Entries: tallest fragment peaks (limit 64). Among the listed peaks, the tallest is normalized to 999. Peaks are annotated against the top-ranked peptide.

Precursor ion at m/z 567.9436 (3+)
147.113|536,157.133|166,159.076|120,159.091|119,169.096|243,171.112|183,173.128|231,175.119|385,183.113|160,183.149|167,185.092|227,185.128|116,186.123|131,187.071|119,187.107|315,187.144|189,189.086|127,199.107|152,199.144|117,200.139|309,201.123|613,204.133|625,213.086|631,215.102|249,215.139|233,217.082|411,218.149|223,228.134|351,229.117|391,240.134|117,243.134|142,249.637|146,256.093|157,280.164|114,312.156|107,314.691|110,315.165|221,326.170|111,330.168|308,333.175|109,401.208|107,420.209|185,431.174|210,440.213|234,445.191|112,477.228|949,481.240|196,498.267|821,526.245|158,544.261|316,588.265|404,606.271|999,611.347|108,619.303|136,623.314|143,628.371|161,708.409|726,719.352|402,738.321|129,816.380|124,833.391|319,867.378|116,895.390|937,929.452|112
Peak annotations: 147.11 = y1, 204.13 = y2, 333.18 = y3, 420.21 = y4, 477.23 = y5, 606.27 = y6, 719.35 = y7, 833.39 = y8, 215.10 = b2, 544.26 = b5, 186.12 = y2-18, 315.17 = y3-18, 588.27 = y6-18, 816.38 = y8-17, 929.45 = y9-17, 526.25 = b5-18, 738.32 = b7-18, 187.11 = a2, 326.17 = int PDI, 440.21 = int PDIN, 445.19 = int DIDT
Peptide candidates:
#1 VDIDTPDINIEGSEGK 0.99
Modifications: none; Chemical formula: C71H116N18O30; Monoisotopic mass: 1700.8105 Da; Mass error: -0.9 ppm; Backbone bonds with an ion: 10 of 15; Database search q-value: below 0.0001; Species: Homo sapiens; Precursor neutral mass: 1700.809 Da; Residues the ladder does not order: V1-D2, I3-T5, P6-I8

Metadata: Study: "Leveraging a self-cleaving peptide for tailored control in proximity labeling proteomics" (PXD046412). The biological material was derived from Homo sapiens. Sample details: material: cells; extract: streptavidin pull-down of biotinylated proteins. Enzymatic digestion was performed using trypsin. Data were collected on Q Exactive HF. Peaks come from MaxQuant's processed lists, in which most multiply charged fragments are given as 1+.